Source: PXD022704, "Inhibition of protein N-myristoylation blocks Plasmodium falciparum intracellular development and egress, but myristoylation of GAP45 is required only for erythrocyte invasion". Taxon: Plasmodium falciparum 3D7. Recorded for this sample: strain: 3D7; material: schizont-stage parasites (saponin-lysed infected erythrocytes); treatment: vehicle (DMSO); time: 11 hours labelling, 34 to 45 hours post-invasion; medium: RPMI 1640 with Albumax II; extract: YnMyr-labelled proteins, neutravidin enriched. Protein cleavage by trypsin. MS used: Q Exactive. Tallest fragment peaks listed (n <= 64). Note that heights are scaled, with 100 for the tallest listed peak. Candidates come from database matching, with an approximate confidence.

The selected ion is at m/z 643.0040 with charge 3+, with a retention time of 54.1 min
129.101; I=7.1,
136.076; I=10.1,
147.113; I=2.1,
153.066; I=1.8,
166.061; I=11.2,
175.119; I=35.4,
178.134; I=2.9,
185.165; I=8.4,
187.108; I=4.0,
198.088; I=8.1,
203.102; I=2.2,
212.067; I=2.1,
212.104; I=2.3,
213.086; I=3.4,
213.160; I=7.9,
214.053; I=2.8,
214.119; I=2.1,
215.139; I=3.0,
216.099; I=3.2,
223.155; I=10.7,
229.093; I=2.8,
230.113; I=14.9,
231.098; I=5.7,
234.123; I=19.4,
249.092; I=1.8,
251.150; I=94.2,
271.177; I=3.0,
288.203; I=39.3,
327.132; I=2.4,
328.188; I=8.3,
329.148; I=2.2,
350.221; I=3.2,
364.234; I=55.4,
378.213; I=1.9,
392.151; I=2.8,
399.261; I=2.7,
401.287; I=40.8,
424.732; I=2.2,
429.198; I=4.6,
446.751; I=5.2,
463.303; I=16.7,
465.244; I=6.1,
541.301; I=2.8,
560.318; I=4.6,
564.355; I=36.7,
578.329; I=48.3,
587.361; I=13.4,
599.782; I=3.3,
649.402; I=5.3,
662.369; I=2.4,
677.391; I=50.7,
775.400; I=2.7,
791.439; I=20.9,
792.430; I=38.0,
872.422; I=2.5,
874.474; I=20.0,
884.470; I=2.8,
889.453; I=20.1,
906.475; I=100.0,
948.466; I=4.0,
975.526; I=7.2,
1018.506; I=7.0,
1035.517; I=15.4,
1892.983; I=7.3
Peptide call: LHIVDVNTENNNYILR - 0.99
Modifications: none
Theoretical neutral mass: 1925.9959 Da
Bonds covered: 13 of 15
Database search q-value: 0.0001
Residues whose order the peaks leave open: L1-H2
Assignments: y7 (906.48), b2 (251.15), b3 (364.23), b6 (677.39), b5 (578.33), y3 (401.29), y2 (288.20), y6 (792.43), y4 (564.36), y1 (175.12), b7 (791.44), y7-17 (889.45), b8-18 (874.47), b4 (463.30), y8 (1035.52), a2 (223.16), imm Y (136.08), int. IV-28 (185.17), int. IVD (328.19), int. NT-18 (198.09), int. IV (213.16), y8-17 (1018.51), int. HIVD (465.24), int. TE (231.10), a6 (649.40), b8(2+) (446.75), b5-18 (560.32), int. TE-18 (213.09), int. HIV (350.22), int. NT (216.10), y2-17 (271.18), int. NN (229.09), y6-17 (775.40), int. DVN (329.15), int. TE-28 (203.10), int. VN (214.12)